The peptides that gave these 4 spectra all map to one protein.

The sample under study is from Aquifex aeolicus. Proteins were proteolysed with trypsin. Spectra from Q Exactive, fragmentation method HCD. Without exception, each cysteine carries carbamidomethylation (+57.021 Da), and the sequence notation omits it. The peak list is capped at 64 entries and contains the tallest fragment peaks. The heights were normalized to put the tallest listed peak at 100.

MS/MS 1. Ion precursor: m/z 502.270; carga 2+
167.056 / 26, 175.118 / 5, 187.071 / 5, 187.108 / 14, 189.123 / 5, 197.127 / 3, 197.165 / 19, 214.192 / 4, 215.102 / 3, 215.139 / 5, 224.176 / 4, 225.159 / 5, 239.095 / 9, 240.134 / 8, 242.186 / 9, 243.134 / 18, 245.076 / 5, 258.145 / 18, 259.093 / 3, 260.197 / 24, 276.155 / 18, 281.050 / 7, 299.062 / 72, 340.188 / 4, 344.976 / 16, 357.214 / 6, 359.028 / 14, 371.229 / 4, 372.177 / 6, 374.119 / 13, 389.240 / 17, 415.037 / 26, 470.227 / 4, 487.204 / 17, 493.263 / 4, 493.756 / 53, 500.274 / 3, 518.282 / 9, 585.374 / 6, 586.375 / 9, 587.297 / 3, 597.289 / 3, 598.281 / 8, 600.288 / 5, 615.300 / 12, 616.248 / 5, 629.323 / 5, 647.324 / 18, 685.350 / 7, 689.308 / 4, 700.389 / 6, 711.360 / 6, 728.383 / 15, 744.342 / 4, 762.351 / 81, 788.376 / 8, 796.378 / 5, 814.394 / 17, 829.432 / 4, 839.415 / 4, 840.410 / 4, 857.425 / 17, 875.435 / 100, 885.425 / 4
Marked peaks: [(276.155, "y2"), (389.240, "y3"), (518.282, "y4"), (647.324, "y5"), (762.351, "y6"), (875.435, "y7"), (242.186, "b2"), (357.214, "b3"), (615.300, "b5"), (728.383, "b6"), (857.425, "b7"), (258.145, "y2-H2O"), (371.229, "y3-H2O"), (500.274, "y4-H2O"), (744.342, "y6-H2O"), (224.176, "b2-H2O"), (225.159, "b2-NH3"), (340.188, "b3-NH3"), (597.289, "b5-H2O"), (711.360, "b6-NH3"), (839.415, "b7-H2O"), (214.192, "a2"), (700.389, "a6"), (829.432, "a7"), (493.263, "p-H2O++"), (493.756, "p-NH3++"), (215.139, "internal EL-CO"), (243.134, "internal EL"), (245.076, "internal DE"), (259.093, "internal EE"), (372.177, "internal EEL"), (374.119, "internal DEE"), (487.204, "internal LDEE")]
Best match: KLDEELEK
Estimated probability: 99%
Other contenders: none close

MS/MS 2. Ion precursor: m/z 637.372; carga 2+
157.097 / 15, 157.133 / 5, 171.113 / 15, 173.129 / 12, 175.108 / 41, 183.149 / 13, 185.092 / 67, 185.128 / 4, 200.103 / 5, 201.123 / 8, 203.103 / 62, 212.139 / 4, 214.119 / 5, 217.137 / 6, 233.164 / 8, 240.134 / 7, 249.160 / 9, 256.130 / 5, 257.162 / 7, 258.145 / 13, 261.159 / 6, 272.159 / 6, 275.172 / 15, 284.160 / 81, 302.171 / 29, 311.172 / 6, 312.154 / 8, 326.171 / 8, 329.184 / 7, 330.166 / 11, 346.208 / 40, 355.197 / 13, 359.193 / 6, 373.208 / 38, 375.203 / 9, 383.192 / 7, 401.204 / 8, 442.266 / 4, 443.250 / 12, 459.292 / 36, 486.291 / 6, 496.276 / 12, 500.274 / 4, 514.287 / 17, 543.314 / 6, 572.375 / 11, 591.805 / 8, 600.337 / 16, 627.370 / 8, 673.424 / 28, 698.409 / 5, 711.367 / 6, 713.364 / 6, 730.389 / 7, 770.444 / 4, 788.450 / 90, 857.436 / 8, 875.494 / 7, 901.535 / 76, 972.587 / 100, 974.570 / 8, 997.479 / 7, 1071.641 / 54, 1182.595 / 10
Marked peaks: [(275.172, "y2"), (346.208, "y3"), (459.292, "y4"), (572.375, "y5"), (673.424, "y6"), (788.450, "y7"), (901.535, "y8"), (1071.641, "y10"), (203.103, "b2"), (302.171, "b3"), (373.208, "b4"), (486.291, "b5"), (257.162, "y2-H2O"), (258.145, "y2-NH3"), (329.184, "y3-NH3"), (442.266, "y4-NH3"), (770.444, "y7-H2O"), (185.092, "b2-H2O"), (284.160, "b3-H2O"), (355.197, "b4-H2O"), (175.108, "a2"), (157.133, "internal AI-CO"), (171.113, "internal VA"), (173.129, "internal TV-CO"), (185.128, "internal AI"), (200.103, "internal AQ"), (201.123, "internal TV"), (272.159, "internal TVA"), (312.154, "internal IDT-H2O"), (330.166, "internal IDT"), (401.204, "internal AIDT"), (443.250, "internal IDTI")]
Best match: TTVAIDTILAQK
Estimated probability: 99%
Other contenders: none close
Likely interfering peptide: IFNVAGQPIDEQGPVEAK, 3+, precursor 638.00. Ions: b2 261.159, b3 375.203, y5 543.314, y6 600.337, b7 730.389, y8 857.436, y11 1182.595

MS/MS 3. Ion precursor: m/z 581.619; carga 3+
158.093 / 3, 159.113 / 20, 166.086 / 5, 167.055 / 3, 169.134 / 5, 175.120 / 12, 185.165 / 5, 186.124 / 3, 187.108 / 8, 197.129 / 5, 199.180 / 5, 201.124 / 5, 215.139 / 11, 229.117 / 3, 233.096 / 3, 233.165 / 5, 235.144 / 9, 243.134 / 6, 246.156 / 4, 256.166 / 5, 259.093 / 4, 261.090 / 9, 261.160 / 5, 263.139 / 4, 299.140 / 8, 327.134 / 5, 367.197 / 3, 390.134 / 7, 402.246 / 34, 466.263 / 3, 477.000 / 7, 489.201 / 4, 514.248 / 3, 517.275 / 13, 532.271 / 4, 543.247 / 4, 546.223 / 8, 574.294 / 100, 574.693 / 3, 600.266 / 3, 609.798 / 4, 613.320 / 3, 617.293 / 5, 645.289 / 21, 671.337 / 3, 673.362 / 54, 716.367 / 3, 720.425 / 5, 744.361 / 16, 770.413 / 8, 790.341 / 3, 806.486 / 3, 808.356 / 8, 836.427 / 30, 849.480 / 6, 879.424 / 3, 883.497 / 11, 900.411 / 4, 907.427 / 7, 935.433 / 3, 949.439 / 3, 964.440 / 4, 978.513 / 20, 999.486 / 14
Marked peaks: [(175.120, "y1"), (246.156, "y2"), (402.246, "y4"), (517.275, "y5"), (574.294, "y6"), (673.362, "y7"), (836.427, "y8"), (999.486, "y9"), (261.090, "b2"), (390.134, "b3"), (489.201, "b4"), (546.223, "b5"), (645.289, "b6"), (744.361, "b7"), (907.427, "b8"), (158.093, "y1-NH3"), (233.096, "a2"), (617.293, "a6"), (716.367, "a7"), (879.424, "a8"), (201.124, "internal EV-CO"), (229.117, "internal EV"), (235.144, "internal VY-CO"), (256.166, "internal VGV"), (259.093, "internal EE"), (263.139, "internal VY"), (299.140, "internal YY-CO"), (327.134, "internal YY")]
Best match: MEEVGVVYYVGDGVAR
Estimated probability: 99%
Other contenders: none close

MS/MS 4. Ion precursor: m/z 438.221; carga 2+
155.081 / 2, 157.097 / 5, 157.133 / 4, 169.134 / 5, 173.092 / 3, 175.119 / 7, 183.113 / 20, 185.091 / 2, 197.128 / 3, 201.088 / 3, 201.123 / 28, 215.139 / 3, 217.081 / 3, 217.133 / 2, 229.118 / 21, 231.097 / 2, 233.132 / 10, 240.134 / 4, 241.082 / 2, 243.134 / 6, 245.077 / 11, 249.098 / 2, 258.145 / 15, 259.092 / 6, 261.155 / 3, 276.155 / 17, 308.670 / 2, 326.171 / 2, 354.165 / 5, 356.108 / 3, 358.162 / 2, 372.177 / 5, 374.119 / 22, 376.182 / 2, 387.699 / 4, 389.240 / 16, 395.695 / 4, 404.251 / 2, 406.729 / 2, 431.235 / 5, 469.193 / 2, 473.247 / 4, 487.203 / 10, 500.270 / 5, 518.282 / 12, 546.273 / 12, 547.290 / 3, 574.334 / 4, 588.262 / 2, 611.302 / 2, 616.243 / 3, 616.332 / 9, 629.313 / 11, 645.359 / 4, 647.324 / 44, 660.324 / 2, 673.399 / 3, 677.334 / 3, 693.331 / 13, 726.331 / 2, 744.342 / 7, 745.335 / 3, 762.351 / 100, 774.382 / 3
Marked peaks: [(276.155, "y2"), (389.240, "y3"), (518.282, "y4"), (647.324, "y5"), (762.351, "y6"), (229.118, "b2"), (358.162, "b3"), (487.203, "b4"), (258.145, "y2-H2O"), (500.270, "y4-H2O"), (629.313, "y5-H2O"), (744.342, "y6-H2O"), (469.193, "b4-H2O"), (201.123, "a2"), (215.139, "internal EL-CO"), (217.081, "internal DE-CO"), (231.097, "internal EE-CO"), (241.082, "internal EE-H2O"), (243.134, "internal EL"), (245.077, "internal DE"), (259.092, "internal EE"), (354.165, "internal EEL-H2O"), (356.108, "internal DEE-H2O"), (372.177, "internal EEL"), (374.119, "internal DEE")]
Best match: LDEELEK
Estimated probability: 98%
Other contenders: none close

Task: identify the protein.
ATP synthase subunit alpha (atpA, O66907).

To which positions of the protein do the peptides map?
MEEVGVVYYVGDGVAR (26-41), TTVAIDTILAQK (177-188), KLDEELEK (481-488), LDEELEK (482-488).

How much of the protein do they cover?
36 of 503 residues, which is 7%.